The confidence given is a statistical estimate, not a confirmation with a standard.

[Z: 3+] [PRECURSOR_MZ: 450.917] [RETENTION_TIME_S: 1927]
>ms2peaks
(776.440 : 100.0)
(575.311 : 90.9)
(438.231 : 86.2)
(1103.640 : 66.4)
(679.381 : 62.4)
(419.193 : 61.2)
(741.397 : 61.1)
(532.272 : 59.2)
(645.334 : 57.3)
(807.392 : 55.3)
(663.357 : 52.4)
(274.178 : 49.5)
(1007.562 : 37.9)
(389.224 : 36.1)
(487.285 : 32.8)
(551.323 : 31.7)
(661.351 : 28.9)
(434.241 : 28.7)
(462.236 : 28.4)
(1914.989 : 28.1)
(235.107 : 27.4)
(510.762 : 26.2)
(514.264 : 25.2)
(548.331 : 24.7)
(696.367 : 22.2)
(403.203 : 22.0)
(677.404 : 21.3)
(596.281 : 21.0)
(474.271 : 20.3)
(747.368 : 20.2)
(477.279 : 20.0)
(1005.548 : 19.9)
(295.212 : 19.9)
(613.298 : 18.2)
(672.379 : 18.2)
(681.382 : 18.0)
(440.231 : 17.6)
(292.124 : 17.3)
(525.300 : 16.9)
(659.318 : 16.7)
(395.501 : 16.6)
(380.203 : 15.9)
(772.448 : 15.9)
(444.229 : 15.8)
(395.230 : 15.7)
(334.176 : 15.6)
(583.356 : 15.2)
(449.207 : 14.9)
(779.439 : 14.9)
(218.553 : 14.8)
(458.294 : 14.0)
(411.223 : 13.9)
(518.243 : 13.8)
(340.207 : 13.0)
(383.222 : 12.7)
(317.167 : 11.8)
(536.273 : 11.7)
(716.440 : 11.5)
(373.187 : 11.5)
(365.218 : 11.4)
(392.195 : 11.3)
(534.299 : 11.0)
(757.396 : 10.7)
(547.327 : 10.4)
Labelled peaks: 438.23 = y3, 551.32 = y4, 679.38 = y5, 776.44 = y6, 462.24 = b4, 575.31 = b5, 672.38 = b6, 534.30 = y4-NH3, 380.20 = y6-NH3^2+, 444.23 = b4-H2O, 434.24 = a4, 547.33 = a5
Match: AKDFLPQIYQK
ID confidence: 0.99
Modifications: none
Chemical formula: C64H99N15O17
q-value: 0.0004
Measured neutral mass: 1349.729 Da

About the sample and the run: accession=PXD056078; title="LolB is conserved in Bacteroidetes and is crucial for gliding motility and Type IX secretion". The sample comes from Flavobacterium johnsoniae. The protease used was trypsin. MS instrument: timsTOF Pro.